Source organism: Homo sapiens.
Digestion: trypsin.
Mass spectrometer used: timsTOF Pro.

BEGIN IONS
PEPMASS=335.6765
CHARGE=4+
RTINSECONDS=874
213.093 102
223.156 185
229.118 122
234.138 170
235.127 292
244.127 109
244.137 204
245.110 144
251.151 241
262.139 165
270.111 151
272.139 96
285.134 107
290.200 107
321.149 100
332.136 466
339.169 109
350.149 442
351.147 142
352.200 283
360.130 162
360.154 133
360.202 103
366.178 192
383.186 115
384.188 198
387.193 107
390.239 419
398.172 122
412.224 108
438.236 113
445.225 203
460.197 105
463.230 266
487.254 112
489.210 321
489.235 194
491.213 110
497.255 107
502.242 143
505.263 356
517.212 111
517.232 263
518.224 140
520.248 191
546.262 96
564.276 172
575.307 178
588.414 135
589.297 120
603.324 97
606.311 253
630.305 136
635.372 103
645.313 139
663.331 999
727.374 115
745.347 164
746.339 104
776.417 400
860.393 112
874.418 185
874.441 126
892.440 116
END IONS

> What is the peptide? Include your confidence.
TLHPDLGTDKDK (0.99)

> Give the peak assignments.
244.127	y2-H2O
245.110	y2-NH3
262.139	y2
350.149	int(HPD)
352.200	b3
390.239	y3
463.230	int(LHPD)
487.254	y4-H2O
505.263	y4
546.262	b5-H2O
564.276	b5
606.311	y5
645.313	y6-H2O
663.331	y6
776.417	y7
874.418	y8-NH3